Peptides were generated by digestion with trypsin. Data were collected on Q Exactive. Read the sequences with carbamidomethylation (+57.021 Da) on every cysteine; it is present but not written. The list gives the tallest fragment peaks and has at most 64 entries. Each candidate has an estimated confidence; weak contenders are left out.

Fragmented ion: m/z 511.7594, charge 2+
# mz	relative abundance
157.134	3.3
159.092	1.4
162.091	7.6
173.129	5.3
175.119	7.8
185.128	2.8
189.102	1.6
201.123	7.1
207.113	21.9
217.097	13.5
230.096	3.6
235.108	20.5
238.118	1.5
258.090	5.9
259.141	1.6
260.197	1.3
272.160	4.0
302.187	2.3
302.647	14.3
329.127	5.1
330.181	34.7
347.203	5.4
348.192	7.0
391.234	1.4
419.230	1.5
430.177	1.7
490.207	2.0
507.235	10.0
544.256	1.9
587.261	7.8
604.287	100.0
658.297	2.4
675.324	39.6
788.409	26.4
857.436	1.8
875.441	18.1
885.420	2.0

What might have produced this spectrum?
  FSLAPCATR (prob. 0.99)

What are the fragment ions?
LA-CO internal at 157.134; SL-CO internal at 173.129; y1 at 175.119; LA internal at 185.128; SL internal at 201.123; a2 at 207.113; b2-H2O at 217.097; PC-CO internal at 230.096; b2 at 235.108; PC internal at 258.090; y2-NH3 at 259.141; SLA internal at 272.160; y5 2+ at 302.647; APC internal at 329.127; b3-H2O at 330.181; y3 at 347.203; b3 at 348.192; a4 at 391.234; b4 at 419.230; PCAT internal at 430.177; y4-NH3 at 490.207; y4 at 507.235; y5-NH3 at 587.261; y5 at 604.287; b6-H2O at 658.297; y6 at 675.324; y7 at 788.409; y8-H2O at 857.436; y8 at 875.441

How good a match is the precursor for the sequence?
By calculation the m/z is 511.7580, which means an error of +2.7 ppm.

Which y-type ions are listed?
y1, y3, y4, y5, y6, y7 and y8.

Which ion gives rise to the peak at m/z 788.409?
m/z 788.409 is due to y7, that is, the last 7 residues (LAPCATR), charge 1+.

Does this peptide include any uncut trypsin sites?
No missed sites.